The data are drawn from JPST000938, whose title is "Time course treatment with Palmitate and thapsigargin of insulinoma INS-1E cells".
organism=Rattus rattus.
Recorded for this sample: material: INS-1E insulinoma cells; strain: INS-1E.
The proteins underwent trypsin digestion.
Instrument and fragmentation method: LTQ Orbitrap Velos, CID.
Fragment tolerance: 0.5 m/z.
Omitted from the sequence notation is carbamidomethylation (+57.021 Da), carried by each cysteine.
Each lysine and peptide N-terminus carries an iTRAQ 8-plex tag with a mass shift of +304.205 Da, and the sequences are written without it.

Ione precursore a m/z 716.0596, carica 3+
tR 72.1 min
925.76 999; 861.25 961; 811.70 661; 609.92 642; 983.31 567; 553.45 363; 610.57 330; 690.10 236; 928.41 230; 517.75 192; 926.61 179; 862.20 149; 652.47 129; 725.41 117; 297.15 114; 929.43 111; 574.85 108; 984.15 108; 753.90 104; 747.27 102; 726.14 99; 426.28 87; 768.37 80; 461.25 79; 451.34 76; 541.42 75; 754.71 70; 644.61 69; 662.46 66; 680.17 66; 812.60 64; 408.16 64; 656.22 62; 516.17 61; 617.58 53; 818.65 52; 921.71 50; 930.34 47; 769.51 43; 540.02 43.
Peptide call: KALLAICAGDVEDY
Assignment confidence: confident, 99%
PTMs: only the fixed ones
Explained intensity: 73%
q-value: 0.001
Residues the ladder does not order: K1-L3
Identified fragments: 297.15 -> y2; 426.28 -> y3; 768.37 -> y7; 928.41 -> y8; 921.71 -> b3; 517.75 -> b4++; 553.45 -> b5++; 609.92 -> b6++; 690.10 -> b7++; 725.41 -> b8++; 753.90 -> b9++; 811.70 -> b10++; 861.25 -> b11++; 925.76 -> b12++; 983.31 -> b13++; 408.16 -> y3-H2O; 769.51 -> y7 isotope; 929.43 -> y8 isotope